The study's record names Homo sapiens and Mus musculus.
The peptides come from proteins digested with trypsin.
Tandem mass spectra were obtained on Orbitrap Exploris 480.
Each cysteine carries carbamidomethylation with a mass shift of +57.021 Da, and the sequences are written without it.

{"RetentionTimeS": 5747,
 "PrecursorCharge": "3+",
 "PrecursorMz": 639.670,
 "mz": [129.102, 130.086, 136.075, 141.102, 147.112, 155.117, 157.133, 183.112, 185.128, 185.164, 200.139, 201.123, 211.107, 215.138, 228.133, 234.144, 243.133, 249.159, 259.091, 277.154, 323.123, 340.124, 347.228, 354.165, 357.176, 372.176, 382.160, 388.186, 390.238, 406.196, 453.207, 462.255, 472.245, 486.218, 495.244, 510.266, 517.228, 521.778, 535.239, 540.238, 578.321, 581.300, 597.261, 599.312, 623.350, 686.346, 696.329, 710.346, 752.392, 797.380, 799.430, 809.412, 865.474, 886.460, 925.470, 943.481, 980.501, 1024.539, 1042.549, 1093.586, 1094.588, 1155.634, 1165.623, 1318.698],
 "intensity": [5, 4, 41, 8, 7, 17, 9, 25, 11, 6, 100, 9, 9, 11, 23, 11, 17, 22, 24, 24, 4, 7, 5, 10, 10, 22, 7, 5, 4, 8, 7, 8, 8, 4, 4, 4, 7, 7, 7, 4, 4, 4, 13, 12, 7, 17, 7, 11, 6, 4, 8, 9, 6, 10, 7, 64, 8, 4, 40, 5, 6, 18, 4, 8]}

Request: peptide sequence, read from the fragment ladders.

The precursor at m/z 639.670 with charge 3+ has a neutral mass of 1915.988 Da.

y ladder as read from the C-terminus, with water plus a proton (19.018) as the base:
y1 147.112: +128.094 = K
y2 234.144: +87.032 = S
y3 347.228: +113.084 = L/I
y4 462.255: +115.027 = D
y6 686.346: +224.091 = a gap consistent with H + S
y7 799.430: +113.084 = L/I
y8 886.460: +87.030 = S
y9 943.481: +57.021 = G
y10 1042.549: +99.068 = V
y11 1155.634: +113.085 = L/I
Spacing between the final y ion and MH+: 761.36 = a gap of unknown composition

Start at 1.007 (a proton) and follow the b series from the N-terminus:
b2 228.133: +227.126 = a gap consistent with A + R, or L/I + N, or Q + V
b3 357.176: +129.043 = E
b4 486.218: +129.042 = E

Between the cleavages of b 486.218 and y 1155.634, by the precursor mass: 276.15 = a gap consistent with L/I + Y

Sequence with mass gaps: {227.126}EE{276.15}LVGSL{224.091}DLSK. Leu and Ile weigh the same, so both are written L.

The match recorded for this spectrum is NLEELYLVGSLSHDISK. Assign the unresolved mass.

- NL: calculated 227.127, observed 227.126
- LY: calculated 276.147, observed 276.15
- SH: calculated 224.091, observed 224.091
Total: 1915.989 Da calculated, 1915.988 Da from the precursor.

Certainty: 99%
Peak identities: 147.11 [y1] | 234.14 [y2] | 347.23 [y3] | 462.26 [y4] | 686.35 [y6] | 799.43 [y7] | 886.46 [y8] | 943.48 [y9] | 472.25 [y9++] | 1042.55 [y10] | 521.78 [y10++] | 1155.63 [y11] | 578.32 [y11++] | 228.13 [b2] | 357.18 [b3] | 486.22 [b4] | 129.10 [y1-H2O] | 130.09 [y1-NH3] | 925.47 [y9-H2O] | 1024.54 [y10-H2O] | 211.11 [b2-NH3] | 200.14 [a2] | 183.11 [int SL-H2O] | 201.12 [int SL] | 215.14 [int LE-CO] | 243.13 [int LE] | 249.16 [int LY-CO] | 259.09 [int EE] | 277.15 [int LY] | 340.12 [int SHD] | 354.17 [int LEE-H2O] | 372.18 [int LEE] | 388.19 [int ELY-H2O] | 390.24 [int LYL] | 406.20 [int ELY] | 453.21 [int LSHD] | 535.24 [int EELY] | 136.08 [immonium Y]
Another precursor seems to contribute: LALDIEIATYR [z=2] - 185.13 [b2] | 510.27 [y4] | 623.35 [y5] | 752.39 [y6] | 865.47 [y7] | 980.50 [y8] | 1093.59 [y9]